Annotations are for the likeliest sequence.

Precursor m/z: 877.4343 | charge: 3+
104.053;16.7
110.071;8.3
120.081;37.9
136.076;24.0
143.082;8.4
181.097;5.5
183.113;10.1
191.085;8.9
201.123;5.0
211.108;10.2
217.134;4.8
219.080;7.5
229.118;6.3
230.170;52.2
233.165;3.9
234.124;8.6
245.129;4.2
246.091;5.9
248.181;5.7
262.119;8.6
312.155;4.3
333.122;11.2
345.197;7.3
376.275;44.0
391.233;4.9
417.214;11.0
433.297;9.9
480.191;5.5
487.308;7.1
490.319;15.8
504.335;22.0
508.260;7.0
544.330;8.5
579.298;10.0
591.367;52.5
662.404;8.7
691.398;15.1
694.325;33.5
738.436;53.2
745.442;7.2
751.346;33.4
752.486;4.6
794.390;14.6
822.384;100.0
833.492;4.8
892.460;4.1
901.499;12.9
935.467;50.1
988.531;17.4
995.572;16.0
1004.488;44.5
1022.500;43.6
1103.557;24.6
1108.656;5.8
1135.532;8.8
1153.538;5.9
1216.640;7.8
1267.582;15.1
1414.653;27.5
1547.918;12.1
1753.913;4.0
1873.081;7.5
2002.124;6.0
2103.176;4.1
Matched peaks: 376.275: y1, 504.335: y2, 591.367: y3, 738.436: y4, 901.499: y5, 988.531: y6, 1103.557: y7, 1216.640: y8, 345.197: b1, 508.260: b2, 579.298: b3, 694.325: b4, 751.346: b5, 822.384: b6, 935.467: b7, 1022.500: b8, 1153.538: b9, 1267.582: b10, 1414.653: b11, 487.308: y2-NH3, 1004.488: b8-H2O, 1135.532: b9-H2O, 794.390: a6, 183.113: internal IS-H2O, 191.085: internal SM-CO, 201.123: internal IS, 219.080: internal SM, 229.118: internal LD, 234.124: internal NF-CO, 246.091: internal MN, 262.119: internal NF, 333.122: internal SMN, 480.191: internal SMNF, 104.053: M immonium, 120.081: F immonium, 136.076: Y immonium, 230.170: intact tag
Proposed peptide: (+229.16)-DYADGAISMNFLDSYFSQK(+229.16)
Match confidence: secure
Modifications: a TMT 6/10/11-plex tag on the N-terminus and a TMT 6/10/11-plex tag on K19
Error: +1.3 ppm
Share of listed intensity explained: 81%
Bonds covered: 18 of 18
From protein: Desmoglein-3 (DSG3, P32926)
Protein's organism: Homo sapiens
Residues the ladder does not order: none

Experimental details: Organism(s): Homo sapiens. The sample: material: esophageal biopsy; multiplexed: Barrett's esophagus, paired adjacent normal and non-Barrett's control biopsies. Proteolysis: trypsin. Measurements were performed with Q Exactive HF-X as the instrument. Fragment peaks have been charge-reduced to 1+ wherever their charge could be determined.